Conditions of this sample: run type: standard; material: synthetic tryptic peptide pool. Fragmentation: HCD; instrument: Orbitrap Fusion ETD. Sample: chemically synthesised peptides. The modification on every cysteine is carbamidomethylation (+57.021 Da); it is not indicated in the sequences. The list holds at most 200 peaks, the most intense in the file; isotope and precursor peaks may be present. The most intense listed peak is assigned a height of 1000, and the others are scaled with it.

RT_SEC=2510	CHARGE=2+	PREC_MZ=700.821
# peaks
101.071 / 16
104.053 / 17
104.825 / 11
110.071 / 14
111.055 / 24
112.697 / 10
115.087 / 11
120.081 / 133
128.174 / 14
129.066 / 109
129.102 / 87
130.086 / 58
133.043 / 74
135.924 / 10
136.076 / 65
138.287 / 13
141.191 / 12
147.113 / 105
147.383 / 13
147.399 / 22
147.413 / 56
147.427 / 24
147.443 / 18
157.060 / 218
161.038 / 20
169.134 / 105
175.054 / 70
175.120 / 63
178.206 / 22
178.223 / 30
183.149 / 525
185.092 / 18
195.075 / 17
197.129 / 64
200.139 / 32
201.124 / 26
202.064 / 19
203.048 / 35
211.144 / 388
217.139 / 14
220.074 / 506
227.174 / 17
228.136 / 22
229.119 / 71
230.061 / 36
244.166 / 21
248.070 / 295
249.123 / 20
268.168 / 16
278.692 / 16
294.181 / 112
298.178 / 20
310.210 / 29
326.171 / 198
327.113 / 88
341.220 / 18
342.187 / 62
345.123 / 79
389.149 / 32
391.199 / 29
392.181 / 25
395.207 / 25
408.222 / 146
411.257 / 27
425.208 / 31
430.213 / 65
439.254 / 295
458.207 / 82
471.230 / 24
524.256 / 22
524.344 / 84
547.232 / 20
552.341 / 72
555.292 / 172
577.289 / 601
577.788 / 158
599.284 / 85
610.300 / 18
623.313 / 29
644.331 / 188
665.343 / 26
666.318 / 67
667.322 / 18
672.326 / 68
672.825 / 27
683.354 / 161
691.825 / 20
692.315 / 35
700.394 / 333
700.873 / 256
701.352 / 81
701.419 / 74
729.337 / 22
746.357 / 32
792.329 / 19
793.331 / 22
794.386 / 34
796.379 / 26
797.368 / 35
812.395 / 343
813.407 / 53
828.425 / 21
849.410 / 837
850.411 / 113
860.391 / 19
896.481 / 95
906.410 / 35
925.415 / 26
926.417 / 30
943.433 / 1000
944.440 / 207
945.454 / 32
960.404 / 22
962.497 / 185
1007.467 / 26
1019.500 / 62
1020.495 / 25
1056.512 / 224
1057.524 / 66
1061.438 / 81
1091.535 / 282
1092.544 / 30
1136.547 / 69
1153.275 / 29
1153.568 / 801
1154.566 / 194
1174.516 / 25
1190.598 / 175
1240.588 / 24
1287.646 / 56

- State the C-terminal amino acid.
  Residue: lysine (K).

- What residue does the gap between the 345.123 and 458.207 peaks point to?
  The step is 113.084; leucine or isoleucine (L/I) has residue mass 113.084 and matches it.

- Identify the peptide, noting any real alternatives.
  CSPIMEQFNFK [very strong, 99%]

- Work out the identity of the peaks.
  imm. Q = 101.071, imm. M = 104.053, imm. F = 120.081, y1-H2O = 129.102, y1-NH3 = 130.086, a1 = 133.043, y1 = 147.113, internal-PI-CO = 183.149, internal-SP = 185.092, internal-PI = 211.144, a2 = 220.074, b2-H2O = 230.061, b2 = 248.070, y2 = 294.181, internal-SPI = 298.178, b3-H2O = 327.113, internal-PIM = 342.187, b3 = 345.123, internal-MEQ = 389.149, y3-NH3 = 391.199, y3 = 408.222, a4 = 430.213, b4 = 458.207, internal-PIME = 471.230, y4 = 555.292, y9^2 = 577.289, y9^2 isotope = 577.788, internal-PIMEQ = 599.284, y5-NH3 = 666.318, y5-NH3 isotope = 667.322, y5 = 683.354, internal-PIMEQF = 746.357, y6-H2O = 794.386, y6 = 812.395, y6 isotope = 813.407, y7-H2O = 925.415, y7-H2O isotope = 926.417, y7 = 943.433, y7 isotope = 944.440, y7 2nd isotope = 945.454, y8 = 1056.512, y8 isotope = 1057.524, y9-NH3 = 1136.547, y9 = 1153.568, y9 isotope = 1154.566

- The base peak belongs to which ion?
  m/z 943.433 is identified as y7, representing the last 7 residues (MEQFNFK), charge 1+.

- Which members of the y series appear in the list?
  y1, y2, y3, y4, y5, y6, y7, y8 and y9.

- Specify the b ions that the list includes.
  b2, b3 and b4.

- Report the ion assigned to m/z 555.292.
  m/z 555.292 = y4; the last 4 residues (FNFK), charge 1+.